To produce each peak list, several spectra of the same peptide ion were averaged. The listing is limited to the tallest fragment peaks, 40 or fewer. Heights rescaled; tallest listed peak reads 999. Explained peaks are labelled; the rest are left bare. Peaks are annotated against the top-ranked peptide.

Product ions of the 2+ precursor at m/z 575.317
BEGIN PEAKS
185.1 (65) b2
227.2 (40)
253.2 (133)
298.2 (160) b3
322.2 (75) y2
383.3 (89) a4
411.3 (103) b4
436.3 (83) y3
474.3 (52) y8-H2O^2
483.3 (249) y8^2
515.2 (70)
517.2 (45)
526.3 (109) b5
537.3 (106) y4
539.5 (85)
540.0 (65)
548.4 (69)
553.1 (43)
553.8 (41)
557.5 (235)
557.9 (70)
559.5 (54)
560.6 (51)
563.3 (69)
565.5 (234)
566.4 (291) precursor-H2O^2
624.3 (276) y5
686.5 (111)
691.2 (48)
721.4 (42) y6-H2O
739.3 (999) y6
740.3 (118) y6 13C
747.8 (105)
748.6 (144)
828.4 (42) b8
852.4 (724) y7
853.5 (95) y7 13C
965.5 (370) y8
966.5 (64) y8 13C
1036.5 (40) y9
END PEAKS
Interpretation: IAIIDSTNFR
Posterior probability: 0.99
Cleavages seen: 8 of 9
From protein: Probable asparagine--tRNA ligase, cytoplasmic (nrs1, O94567)
Residues: 131-140
Taxon: Schizosaccharomyces pombe

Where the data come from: Sample organism: Schizosaccharomyces pombe. Fragmentation mode: CID. Fragments were measured at unit resolution, so match them within 0.5 m/z.